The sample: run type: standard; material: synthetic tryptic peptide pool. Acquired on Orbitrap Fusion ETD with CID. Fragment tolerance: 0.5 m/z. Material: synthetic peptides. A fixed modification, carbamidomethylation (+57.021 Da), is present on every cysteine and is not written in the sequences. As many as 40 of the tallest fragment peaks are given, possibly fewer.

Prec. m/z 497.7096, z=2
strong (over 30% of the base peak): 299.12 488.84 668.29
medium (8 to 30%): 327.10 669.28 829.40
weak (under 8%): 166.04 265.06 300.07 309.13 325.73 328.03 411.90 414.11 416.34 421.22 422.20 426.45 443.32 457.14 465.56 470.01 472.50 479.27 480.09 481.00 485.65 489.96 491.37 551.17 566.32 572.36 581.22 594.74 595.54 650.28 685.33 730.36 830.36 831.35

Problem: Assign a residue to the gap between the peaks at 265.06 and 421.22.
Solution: Delta = 156.16; match: arginine (R) (residue mass 156.10).

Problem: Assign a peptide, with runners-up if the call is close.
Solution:
1) YYSCRVM[Oxidation] [0.99]

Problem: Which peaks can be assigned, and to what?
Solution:
668.29: y5
488.84: p-H2O++
299.12: a2
327.10: b2
669.28: y5 13C
829.40: b6
581.22: y4
414.11: b3
421.22: y3
831.35: y6
416.34: y6++
650.28: y5-H2O
730.36: b5
265.06: y2
830.36: b6 13C
166.04: y1
309.13: b2-H2O
422.20: y3 13C

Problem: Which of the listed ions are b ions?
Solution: b2, b3, b5 and b6.

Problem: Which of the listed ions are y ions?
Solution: y1, y2, y3, y4, y5 and y6.

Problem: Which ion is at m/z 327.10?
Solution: m/z 327.10 represents b2, namely the first 2 residues (YY), charge 1+.